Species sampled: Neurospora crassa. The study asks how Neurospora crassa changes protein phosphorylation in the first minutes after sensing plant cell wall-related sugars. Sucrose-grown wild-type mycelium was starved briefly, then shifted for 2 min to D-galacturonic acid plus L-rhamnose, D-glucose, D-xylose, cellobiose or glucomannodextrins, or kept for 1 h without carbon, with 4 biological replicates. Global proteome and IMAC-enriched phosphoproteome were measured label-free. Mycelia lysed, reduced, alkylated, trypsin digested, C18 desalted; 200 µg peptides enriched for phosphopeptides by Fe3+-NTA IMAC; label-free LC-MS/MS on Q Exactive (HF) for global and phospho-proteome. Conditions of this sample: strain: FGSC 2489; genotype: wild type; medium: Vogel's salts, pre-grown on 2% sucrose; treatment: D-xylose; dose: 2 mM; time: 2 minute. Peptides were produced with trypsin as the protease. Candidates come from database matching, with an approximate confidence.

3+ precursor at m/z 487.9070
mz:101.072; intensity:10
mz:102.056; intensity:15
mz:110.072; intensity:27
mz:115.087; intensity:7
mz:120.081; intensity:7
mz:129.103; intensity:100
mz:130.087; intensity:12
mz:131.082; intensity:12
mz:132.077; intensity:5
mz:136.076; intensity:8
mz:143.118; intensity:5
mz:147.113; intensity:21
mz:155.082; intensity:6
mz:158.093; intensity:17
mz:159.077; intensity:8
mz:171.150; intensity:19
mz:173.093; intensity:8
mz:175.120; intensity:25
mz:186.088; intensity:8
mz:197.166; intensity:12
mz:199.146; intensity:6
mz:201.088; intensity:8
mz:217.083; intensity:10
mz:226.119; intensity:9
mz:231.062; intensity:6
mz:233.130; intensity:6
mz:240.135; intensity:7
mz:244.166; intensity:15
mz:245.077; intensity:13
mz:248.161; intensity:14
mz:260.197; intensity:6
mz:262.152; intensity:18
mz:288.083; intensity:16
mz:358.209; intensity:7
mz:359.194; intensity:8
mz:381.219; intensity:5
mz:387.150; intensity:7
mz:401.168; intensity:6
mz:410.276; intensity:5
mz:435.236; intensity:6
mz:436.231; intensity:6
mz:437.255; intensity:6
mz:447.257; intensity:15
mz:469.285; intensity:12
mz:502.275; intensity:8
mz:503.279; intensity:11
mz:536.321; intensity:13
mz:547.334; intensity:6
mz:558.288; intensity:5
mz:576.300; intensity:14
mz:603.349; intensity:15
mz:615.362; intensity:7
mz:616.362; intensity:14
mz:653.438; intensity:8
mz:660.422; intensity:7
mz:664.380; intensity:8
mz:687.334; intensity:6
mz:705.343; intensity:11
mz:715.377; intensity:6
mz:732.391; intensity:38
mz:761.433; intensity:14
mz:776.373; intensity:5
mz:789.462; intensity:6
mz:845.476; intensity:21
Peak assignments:
m/z 147.113: y1
m/z 248.161: y2
m/z 447.257: y4
m/z 576.300: y5
m/z 705.343: y6
m/z 776.373: y7
m/z 199.146: b2
m/z 129.103: y1-H2O
m/z 130.087: y1-NH3
m/z 358.209: y3-H2O
m/z 359.194: y3-NH3
m/z 558.288: y5-H2O
m/z 687.334: y6-H2O
m/z 171.150: a2
m/z 101.072: imm(Q)
m/z 102.056: imm(E)
Call: VVDDGLSAEEAQTK (0.99)
Formula: C60H100N16O26; Calculated monoisotopic mass: 1460.6995 Da; Matched intensity: 35%; Bond coverage: 7 of 13; Protein match: ACB domain-containing protein (NCU06346, Q7S9W0); Neutral mass: 1460.699 Da